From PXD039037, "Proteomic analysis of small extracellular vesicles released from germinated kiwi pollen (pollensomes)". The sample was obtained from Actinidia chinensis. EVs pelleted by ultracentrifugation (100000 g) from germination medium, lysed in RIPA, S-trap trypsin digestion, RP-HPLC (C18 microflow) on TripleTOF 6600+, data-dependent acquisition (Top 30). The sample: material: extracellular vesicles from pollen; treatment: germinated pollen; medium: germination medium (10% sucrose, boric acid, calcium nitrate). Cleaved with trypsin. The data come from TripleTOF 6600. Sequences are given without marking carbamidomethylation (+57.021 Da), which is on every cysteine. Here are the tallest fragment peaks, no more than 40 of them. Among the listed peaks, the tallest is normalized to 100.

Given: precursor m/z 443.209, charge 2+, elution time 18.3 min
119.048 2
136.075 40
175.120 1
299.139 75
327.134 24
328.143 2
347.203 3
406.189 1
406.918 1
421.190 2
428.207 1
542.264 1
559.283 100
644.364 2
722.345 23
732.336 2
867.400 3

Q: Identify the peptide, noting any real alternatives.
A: YYDPATR (strong, 95%)

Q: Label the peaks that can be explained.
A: {"559.283": "y5", "299.139": "a2", "136.075": "Y immonium", "327.134": "b2", "722.345": "y6", "347.203": "y3", "175.120": "y1"}

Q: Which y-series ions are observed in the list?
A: y1, y3, y5 and y6.